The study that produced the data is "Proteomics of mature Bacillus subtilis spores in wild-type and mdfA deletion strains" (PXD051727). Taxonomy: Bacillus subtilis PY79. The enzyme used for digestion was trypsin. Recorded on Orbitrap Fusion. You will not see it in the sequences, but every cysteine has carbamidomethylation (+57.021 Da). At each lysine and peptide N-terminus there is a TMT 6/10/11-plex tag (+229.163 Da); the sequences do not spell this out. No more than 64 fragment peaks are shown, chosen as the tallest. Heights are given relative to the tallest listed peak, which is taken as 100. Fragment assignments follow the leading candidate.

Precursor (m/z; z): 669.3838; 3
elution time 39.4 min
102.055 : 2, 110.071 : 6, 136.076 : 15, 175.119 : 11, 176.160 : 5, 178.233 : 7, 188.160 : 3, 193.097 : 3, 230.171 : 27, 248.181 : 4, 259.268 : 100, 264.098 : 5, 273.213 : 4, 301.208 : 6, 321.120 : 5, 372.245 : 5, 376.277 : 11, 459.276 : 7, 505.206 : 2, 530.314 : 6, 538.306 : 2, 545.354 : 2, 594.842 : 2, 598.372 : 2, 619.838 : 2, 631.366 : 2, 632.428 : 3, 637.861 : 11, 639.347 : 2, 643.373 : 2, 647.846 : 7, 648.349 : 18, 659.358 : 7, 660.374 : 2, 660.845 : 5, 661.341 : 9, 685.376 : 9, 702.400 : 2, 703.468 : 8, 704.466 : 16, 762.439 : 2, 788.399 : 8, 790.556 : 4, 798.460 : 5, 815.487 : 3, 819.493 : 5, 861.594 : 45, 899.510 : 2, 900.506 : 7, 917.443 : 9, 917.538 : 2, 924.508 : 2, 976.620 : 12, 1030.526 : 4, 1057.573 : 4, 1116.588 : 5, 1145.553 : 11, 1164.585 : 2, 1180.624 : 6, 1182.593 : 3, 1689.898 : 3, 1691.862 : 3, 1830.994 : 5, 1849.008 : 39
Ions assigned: 376.277: y1 +K, 790.556: y3 +GK, 861.594: y4 +A, 976.620: y5 +N(deam), 545.354: y6(2+) +L, 301.208: b1 +A, 372.245: b2 +A, 459.276: b3 +S, 530.314: b4 +A, 659.358: b5 +E, 788.399: b6 +E, 917.443: b7 +E, 1030.526: b8 +L, 1145.553: b9 +N(deam), 273.213: a1, 631.366: a5, 102.055: immonium E, 230.171: whole tag
Candidate: AASAEEELN(deam)AGKK, probability 0.99
Modified residues: deamidation on N9; Molecular formula: C78[13C]12H151N18[15N]3O29; Error: -0.2 ppm; Intensity explained: 32%; Bond coverage: 11 of 12; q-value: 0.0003; Protein match: Ribosomal RNA small subunit methyltransferase G (rsmG, P25813); Taxon: Bacillus subtilis; Order taken from the database: G11-K12